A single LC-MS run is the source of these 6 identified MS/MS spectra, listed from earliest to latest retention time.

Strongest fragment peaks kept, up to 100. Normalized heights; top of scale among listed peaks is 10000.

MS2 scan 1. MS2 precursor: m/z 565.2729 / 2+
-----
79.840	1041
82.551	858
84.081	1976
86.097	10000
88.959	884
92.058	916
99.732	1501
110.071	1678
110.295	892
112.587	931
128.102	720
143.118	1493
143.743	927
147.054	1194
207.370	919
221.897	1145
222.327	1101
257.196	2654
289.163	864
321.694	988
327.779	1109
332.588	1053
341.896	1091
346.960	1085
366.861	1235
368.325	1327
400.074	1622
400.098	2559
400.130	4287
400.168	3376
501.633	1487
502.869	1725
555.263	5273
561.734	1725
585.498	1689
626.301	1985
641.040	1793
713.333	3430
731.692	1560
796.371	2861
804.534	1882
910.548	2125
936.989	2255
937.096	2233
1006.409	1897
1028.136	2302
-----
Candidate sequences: {"VGIM(+15.99)SAHENR": "fairly high, 90%"}
PTMs: oxidation on M4
Mass error: -3.0 ppm
Explained intensity: 30%
Fragment matches: 86.097 immonium L/I | 110.071 immonium H | 289.163 y2 | 555.263 y4 | 626.301 y5 | 713.333 y6 | 796.371 y7-64

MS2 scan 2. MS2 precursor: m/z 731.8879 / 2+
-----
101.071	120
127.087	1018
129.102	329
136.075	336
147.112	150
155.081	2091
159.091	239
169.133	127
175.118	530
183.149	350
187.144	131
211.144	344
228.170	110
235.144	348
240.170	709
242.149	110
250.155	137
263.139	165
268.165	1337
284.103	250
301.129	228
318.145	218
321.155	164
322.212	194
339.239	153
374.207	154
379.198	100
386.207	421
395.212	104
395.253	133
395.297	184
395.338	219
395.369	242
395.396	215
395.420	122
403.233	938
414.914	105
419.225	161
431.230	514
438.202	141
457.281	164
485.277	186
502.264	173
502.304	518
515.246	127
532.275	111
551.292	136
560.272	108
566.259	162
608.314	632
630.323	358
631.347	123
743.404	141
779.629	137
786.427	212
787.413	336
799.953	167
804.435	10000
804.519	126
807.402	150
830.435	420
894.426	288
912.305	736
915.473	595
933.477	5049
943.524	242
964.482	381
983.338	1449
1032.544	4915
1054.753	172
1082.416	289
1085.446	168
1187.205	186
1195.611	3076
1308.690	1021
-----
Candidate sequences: {"GPLYVEPVGGGVYR": "high, 99%"}
PTMs: none
Mass error: -0.3 ppm
Explained intensity: 75%
Fragment matches: 127.087 a2 | 136.075 immonium Y | 155.081 b2 | 175.118 y1 | 183.149 internal PL-28 | 211.144 internal PL | 235.144 internal YV-28 | 240.170 a3 | 250.155 b3-18 | 263.139 internal YV | 268.165 b3 | 321.155 y2-17 | 374.207 internal PLY | 403.233 a4 | 431.230 b4 | 551.292 y5 | 608.314 y6 | 787.413 y8-17 | 804.435 y8 | 915.473 y9-18 | 933.477 y9 | 1032.544 y10 | 1195.611 y11 | 1308.690 y12

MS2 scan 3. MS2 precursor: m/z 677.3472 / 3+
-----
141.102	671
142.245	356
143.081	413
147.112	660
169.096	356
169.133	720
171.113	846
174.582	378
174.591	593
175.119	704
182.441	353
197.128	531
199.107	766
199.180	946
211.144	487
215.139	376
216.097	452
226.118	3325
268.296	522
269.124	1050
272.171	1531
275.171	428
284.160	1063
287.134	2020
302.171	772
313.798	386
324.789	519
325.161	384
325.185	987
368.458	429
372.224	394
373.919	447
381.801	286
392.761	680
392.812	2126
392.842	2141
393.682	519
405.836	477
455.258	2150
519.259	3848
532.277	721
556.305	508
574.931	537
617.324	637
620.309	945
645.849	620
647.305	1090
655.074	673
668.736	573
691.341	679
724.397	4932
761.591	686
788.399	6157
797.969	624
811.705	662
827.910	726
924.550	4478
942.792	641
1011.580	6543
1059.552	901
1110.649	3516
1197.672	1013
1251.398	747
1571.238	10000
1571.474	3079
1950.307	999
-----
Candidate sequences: {"ASQLPTYGIDPVPATPM(+15.99)QK": "fairly high, 90%"}
PTMs: oxidation on M17
Mass error: +0.4 ppm
Explained intensity: 26%
Fragment matches: 147.112 y1 | 269.124 b3-18 | 275.171 y2 | 287.134 b3 | 455.258 y4-64 | 519.259 y4 | 556.305 y5-64 | 620.309 y5 | 691.341 y6 | 724.397 y7-64 | 788.399 y7

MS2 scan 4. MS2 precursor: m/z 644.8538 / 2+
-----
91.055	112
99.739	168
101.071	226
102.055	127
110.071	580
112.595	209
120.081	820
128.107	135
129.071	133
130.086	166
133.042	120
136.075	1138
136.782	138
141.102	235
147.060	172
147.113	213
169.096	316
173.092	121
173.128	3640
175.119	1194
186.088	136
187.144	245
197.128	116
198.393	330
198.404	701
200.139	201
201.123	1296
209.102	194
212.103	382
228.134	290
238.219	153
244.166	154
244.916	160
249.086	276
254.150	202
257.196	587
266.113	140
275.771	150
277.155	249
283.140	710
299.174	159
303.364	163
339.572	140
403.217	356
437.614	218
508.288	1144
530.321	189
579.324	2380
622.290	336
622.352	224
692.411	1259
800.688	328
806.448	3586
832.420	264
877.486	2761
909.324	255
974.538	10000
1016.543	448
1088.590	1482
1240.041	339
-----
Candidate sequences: {"SLNPANLAGYIR": "high, 99%"}
PTMs: none
Mass error: -0.4 ppm
Explained intensity: 76%
Fragment matches: 136.075 immonium Y | 141.102 internal PA-28 | 169.096 internal PA | 173.128 a2 | 175.119 y1 | 186.088 internal AN | 200.139 internal LN-28 | 201.123 b2 | 212.103 internal NP | 228.134 internal LN | 277.155 internal YI | 283.140 internal NPA | 508.288 y4 | 579.324 y5 | 692.411 y6 | 806.448 y7 | 877.486 y8 | 974.538 y9 | 1088.590 y10

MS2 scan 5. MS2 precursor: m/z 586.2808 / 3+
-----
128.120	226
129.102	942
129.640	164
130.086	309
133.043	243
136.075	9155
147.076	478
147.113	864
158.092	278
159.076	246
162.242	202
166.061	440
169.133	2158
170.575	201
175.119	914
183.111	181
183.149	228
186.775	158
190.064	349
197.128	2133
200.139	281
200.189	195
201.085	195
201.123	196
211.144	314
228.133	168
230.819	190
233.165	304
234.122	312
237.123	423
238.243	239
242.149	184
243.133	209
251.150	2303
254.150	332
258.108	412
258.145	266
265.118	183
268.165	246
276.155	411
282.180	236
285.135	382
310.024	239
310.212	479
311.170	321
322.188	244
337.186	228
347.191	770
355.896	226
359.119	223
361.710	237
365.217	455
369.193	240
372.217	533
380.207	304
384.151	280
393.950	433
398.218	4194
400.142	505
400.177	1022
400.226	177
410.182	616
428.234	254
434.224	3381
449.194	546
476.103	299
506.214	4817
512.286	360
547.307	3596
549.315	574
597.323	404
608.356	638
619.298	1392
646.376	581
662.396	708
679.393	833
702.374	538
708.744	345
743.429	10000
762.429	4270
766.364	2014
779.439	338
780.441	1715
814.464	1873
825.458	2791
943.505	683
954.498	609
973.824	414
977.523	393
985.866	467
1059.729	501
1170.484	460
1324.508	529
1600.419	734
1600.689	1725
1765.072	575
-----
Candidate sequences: {"EGAVFTGDTLFLGGC(+57.02)GR": "fairly high, 90%"}
PTMs: carbamidomethylation on C15
Mass error: -2.5 ppm
Explained intensity: 12%
Fragment matches: 133.043 immonium C(cam) | 158.092 y1-17 | 159.076 a2 | 175.119 y1 | 258.108 b3 | 449.194 y4 | 506.214 y5 | 619.298 y6 | 766.364 y7
Further peaks fit a co-eluting peptide: IHFPLATYAPVISAEK (3+), giving 147.113 y1 | 251.150 b2 | 276.155 y2 | 347.191 y3 | 398.218 b3 | 434.224 y4 | 547.307 y5 | 608.356 b5 | 646.376 y6 | 679.393 b6 | 743.429 y7 | 780.441 b7 | 814.464 y8 | 943.505 b8

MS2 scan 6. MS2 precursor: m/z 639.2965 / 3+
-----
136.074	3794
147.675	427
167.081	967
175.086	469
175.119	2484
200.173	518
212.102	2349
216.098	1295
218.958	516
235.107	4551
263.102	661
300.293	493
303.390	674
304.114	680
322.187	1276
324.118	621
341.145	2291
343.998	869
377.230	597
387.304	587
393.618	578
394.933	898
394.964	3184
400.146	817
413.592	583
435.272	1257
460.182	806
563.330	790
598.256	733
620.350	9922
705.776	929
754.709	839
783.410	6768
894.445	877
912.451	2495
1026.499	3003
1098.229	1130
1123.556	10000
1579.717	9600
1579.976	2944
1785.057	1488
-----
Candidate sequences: {"DFNTSDIPNEYGQIFR": "high, 99%"}
PTMs: none
Mass error: -3.7 ppm
Explained intensity: 64%
Fragment matches: 136.074 immonium Y | 175.119 y1 | 212.102 internal PN | 216.098 internal NT | 235.107 a2 | 263.102 b2 | 304.114 internal TSD | 322.187 y2 | 341.145 internal PNE | 435.272 y3 | 460.182 b4-18 | 563.330 y4 | 620.350 y5 | 783.410 y6 | 894.445 y7-18 | 912.451 y7 | 1026.499 y8 | 1123.556 y9

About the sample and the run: Organism(s): Schistosoma mansoni. Conditions of this sample: material: esophageal fragment of adult worm; time: adult, 45 days after mouse infection. The protein sample was treated with trypsin for digestion. Spectra were acquired on Q Exactive HF.